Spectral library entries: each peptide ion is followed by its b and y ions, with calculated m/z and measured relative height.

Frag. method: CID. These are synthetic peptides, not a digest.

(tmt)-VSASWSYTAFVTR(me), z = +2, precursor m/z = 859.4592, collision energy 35
	290.182: 3 = y2
	329.239: 44 = b1
	354.706: 4 = y6 2+
	389.251: 5 = y3
	416.271: 48 = b2
	436.237: 1 = y7 2+
	479.753: 2 = y8 2+
	487.308: 46 = b3
	536.319: 12 = y4
	572.793: 5 = y9 2+
	574.340: 50 = b4
	607.356: 15 = y5
	616.309: 21 = y10 2+
	695.344: 6 = y12 2+
	708.404: 24 = y6
	760.419: 38 = b5
	847.451: 26 = b6
	871.467: 24 = y7
	958.499: 61 = y8
	1010.514: 15 = b7
	1111.562: 17 = b8
	1144.579: 45 = y9
	1182.599: 27 = b9
	1231.611: 63 = y10
	1302.648: 34 = y11
	1329.668: 25 = b10
	1389.680: 100 = y12
	1428.736: 24 = b11
	1529.784: 18 = b12

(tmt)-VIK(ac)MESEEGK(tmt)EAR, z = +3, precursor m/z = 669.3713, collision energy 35
	246.156: 18 = y2
	306.718: 6 = b3 2+
	329.239: 22 = b1
	372.238: 4 = b4 2+
	375.199: 5 = y3
	395.243: 35 = y5 2+
	436.759: 3 = b5 2+
	442.323: 18 = b2
	459.764: 36 = y6 2+
	480.275: 5 = b6 2+
	524.285: 20 = y7 2+
	544.797: 13 = b7 2+
	567.801: 89 = y8 2+
	609.318: 5 = b8 2+
	612.428: 38 = b3
	632.323: 16 = y9 2+
	637.829: 31 = b9 2+
	697.843: 24 = y10 2+
	732.457: 4 = y4
	743.469: 24 = b4
	782.896: 32 = y11 2+
	789.478: 15 = y5
	816.458: 33 = b10 2+
	839.438: 95 = y12 2+
	872.511: 48 = b5
	880.979: 100 = b11 2+
	916.497: 70 = b12 2+
	918.521: 12 = y6
	959.543: 8 = b6
	1088.586: 14 = b7
	1134.595: 6 = y8
	1217.629: 15 = b8
	1263.638: 2 = y9
	1274.650: 1 = b9
	1394.678: 2 = y10

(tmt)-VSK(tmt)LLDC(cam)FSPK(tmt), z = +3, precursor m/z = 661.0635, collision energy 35
	329.239: 3 = b1
	376.276: 5 = y1
	387.268: 4 = b3 2+
	416.271: 1 = b2
	443.810: 8 = b4 2+
	473.328: 21 = y2
	500.352: 13 = b5 2+
	557.865: 100 = b6 2+
	560.361: 8 = y3
	637.881: 12 = b7 2+
	707.429: 5 = y4
	711.415: 13 = b8 2+
	754.931: 10 = b9 2+
	783.460: 2 = y9 2+
	826.976: 7 = y10 2+
	867.460: 26 = y5
	982.487: 5 = y6
	1095.571: 2 = y7
	1114.724: 2 = b6
	1508.855: 1 = b9

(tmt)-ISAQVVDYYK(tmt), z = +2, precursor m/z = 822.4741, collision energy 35
	343.254: 14 = b1
	376.276: 17 = y1
	430.286: 11 = b2
	501.323: 11 = b3
	539.339: 16 = y2
	629.382: 27 = b4
	702.402: 100 = y3
	728.450: 36 = b5
	817.429: 5 = y4
	827.519: 6 = b6
	916.498: 28 = y5
	942.546: 81 = b7
	1015.566: 18 = y6
	1105.609: 11 = b8
	1143.625: 10 = y7
	1214.662: 9 = y8
	1268.672: 11 = b9
	1301.694: 36 = y9

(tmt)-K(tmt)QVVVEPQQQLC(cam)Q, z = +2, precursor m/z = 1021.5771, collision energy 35
	307.107: 4 = y2
	420.191: 1 = y3
	548.250: 2 = y4
	571.371: 9 = b6 2+
	587.428: 10 = b1
	619.897: 2 = b7 2+
	676.308: 4 = y5
	683.927: 4 = b8 2+
	715.487: 8 = b2
	747.956: 8 = b9 2+
	804.367: 4 = y6
	811.985: 66 = b10 2+
	814.555: 21 = b3
	868.527: 55 = b11 2+
	901.420: 48 = y7
	913.624: 38 = b4
	948.542: 64 = b12 2+
	1129.531: 4 = y9
	1141.734: 100 = b6
	1228.599: 2 = y10
	1238.787: 2 = b7
	1366.846: 9 = b8
	1494.904: 7 = b9
	1622.963: 4 = b10
	1736.047: 5 = b11

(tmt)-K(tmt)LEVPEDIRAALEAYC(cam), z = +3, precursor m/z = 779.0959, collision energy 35
	294.218: 3 = b1 2+
	342.112: 12 = y2
	350.760: 4 = b2 2+
	413.149: 2 = y3
	415.281: 56 = b3 2+
	464.815: 20 = b4 2+
	513.342: 4 = b5 2+
	533.771: 1 = y9 2+
	542.192: 1 = y4
	577.863: 7 = b6 2+
	587.428: 3 = b1
	635.376: 100 = b7 2+
	655.276: 3 = y5
	655.806: 6 = y11 2+
	691.918: 4 = b8 2+
	700.512: 2 = b2
	704.332: 4 = y12 2+
	726.313: 5 = y6
	753.867: 1 = y13 2+
	797.350: 4 = y7
	805.488: 3 = b10 2+
	829.555: 11 = b3
	841.006: 5 = b11 2+
	897.548: 16 = b12 2+
	928.623: 14 = b4
	953.451: 4 = y8
	962.069: 57 = b13 2+
	997.588: 84 = b14 2+
	1066.535: 65 = y9
	1079.120: 65 = b15 2+
	1154.719: 1 = b6
	1181.562: 2 = y10
	1269.745: 15 = b7
	1310.604: 1 = y11
	1407.657: 16 = y12
	1506.726: 4 = y13

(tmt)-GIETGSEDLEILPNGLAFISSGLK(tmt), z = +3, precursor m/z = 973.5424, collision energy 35
	376.276: 53 = y1
	400.276: 3 = b2
	489.360: 15 = y2
	490.803: 5 = y7 2+
	526.321: 1 = y8 2+
	529.318: 6 = b3
	546.381: 42 = y3
	582.863: 3 = y9 2+
	633.413: 25 = y4
	668.395: 2 = y11 2+
	687.387: 28 = b5
	716.922: 27 = y12 2+
	720.445: 41 = y5
	773.464: 7 = y13 2+
	774.419: 9 = b6
	830.006: 5 = y14 2+
	833.529: 14 = y6
	894.527: 4 = y15 2+
	903.462: 6 = b7
	951.069: 6 = y16 2+
	980.598: 12 = y7
	1018.489: 4 = b8
	1051.635: 17 = y8
	1116.620: 2 = y19 2+
	1131.573: 9 = b9
	1145.131: 2 = y20 2+
	1164.719: 3 = y9
	1195.654: 1 = y21 2+
	1221.740: 2 = y10
	1260.616: 20 = b10
	1316.718: 2 = y23 2+
	1373.700: 55 = b11
	1432.836: 29 = y12
	1486.784: 100 = b12
	1545.920: 7 = y13
	1867.985: 3 = b16
	1939.022: 1 = b17

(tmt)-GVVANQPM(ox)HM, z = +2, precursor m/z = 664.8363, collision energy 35
	287.117: 17 = y2
	330.136: 2 = y5 2+
	386.260: 7 = b2
	434.153: 4 = y3
	485.328: 11 = b3
	521.744: 2 = y9 2+
	531.205: 30 = y4
	556.366: 13 = b4
	590.311: 100 = b9 2+
	670.409: 11 = b5
	773.307: 2 = y6
	798.467: 87 = b6
	844.344: 6 = y7
	895.520: 4 = b7
	943.412: 6 = y8
	1042.481: 31 = y9